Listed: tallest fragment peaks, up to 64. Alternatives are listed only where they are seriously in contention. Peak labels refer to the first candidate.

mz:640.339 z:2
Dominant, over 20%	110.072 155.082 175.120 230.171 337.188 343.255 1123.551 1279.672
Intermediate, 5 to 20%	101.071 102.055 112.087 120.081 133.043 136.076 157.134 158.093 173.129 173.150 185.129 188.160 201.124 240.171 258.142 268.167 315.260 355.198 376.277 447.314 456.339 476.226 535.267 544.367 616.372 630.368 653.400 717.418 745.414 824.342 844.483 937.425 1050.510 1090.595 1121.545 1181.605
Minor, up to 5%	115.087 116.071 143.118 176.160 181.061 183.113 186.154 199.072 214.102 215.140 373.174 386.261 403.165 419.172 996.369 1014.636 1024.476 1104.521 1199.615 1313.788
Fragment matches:
- immonium E, 102.055
- immonium R-NH3, 112.087
- immonium C(cam), 133.043
- y1-NH3, 158.093
- y1, 175.120
- intact tag, 230.171
- a1, 315.260
- b1, 343.255
- int LC[Carbamidomethyl]E, 403.165
- y3-NH3, 419.172
- b2, 456.339
- y4, 535.267
- b3, 616.372
- a4, 717.418
- b4, 745.414
- y6, 824.342
- b5, 844.483
- y7, 937.425
- parent, 1279.672
Peptide: [TMT6plex]-LLC[Carbamidomethyl]EVC[Carbamidomethyl]TR
Estimated confidence: near certain
Elemental formula: C50[13C]4H95N14[15N]O16S2
Theoretical neutral mass: 1278.6627 Da
Cleavages seen: 6 of 7
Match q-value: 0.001
From protein: Ubiquitin carboxyl-terminal hydrolase 16 (USP16, Q9Y5T5)
Organism: Homo sapiens
Observed mass: 1278.663 Da
Residues whose order the peaks leave open: C6-T7

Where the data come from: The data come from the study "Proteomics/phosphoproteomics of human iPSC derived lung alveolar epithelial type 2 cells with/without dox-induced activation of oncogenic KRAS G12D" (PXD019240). Sample: Homo sapiens. The sample: strain: iPSC line with NKX2-1 GFP and SFTPC tdTomato reporters; material: iPSC-derived alveolar epithelial type 2 cells; genotype: doxycycline-inducible KRAS G12D in AAVS1; extract: whole proteome; tmt mix: doxycycline vs vehicle. Peptides were produced with trypsin as the protease. Data were collected on Q Exactive HF-X. Processing: isotope clusters collapsed and converted to charge 1; other peaks left as measured.